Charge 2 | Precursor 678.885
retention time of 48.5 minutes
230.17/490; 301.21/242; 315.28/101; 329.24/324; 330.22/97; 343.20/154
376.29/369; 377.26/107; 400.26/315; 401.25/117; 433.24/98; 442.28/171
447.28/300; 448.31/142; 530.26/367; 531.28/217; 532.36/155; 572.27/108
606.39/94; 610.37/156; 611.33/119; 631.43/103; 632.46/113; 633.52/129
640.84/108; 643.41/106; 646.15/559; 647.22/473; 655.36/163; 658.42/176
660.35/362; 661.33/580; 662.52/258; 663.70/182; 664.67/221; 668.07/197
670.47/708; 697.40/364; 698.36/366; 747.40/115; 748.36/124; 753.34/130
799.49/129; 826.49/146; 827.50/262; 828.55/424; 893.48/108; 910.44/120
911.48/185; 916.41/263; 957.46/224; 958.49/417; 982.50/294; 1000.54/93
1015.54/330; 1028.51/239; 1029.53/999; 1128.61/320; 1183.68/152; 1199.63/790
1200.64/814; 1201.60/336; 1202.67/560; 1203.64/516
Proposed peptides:
1. (+229.16)-VAMESYAK(+229.16), 99%
Formula: C55[13C]8H103N11[15N]2O17S
Monoisotopic mass: 1355.7525 Da
Cleavages seen: 7 of 7
Explained peaks: a1 = 301.21, b1 = 329.24, y1 = 376.29, y1 13C = 377.26, b2 = 400.26, b2 13C = 401.25, y2 = 447.28, b3 = 531.28, y3 = 610.37, b4 = 660.35, y4 = 697.40, b5 = 747.40, y5 = 826.49, b6 = 910.44, y6 = 957.46, y7 = 1028.51

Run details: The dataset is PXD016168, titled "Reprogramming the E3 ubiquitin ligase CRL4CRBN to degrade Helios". Source species: Homo sapiens. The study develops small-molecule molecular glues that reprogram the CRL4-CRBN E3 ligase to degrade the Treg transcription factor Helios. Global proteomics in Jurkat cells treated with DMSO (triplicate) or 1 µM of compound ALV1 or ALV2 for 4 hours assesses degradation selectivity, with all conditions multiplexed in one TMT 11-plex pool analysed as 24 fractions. Sample details: run type: fraction series; strain: Jurkat; material: cells; health: T-cell acute lymphoblastic leukemia cell line; time: 4 hours; tmt channels: vehicle (DMSO) x3, ALV1 1 µM, ALV2 1 µM; fraction: 3. Digestion: trypsin. How were the spectra acquired? On Orbitrap Fusion Lumos, using CID. Fragment tolerance: 0.5 m/z.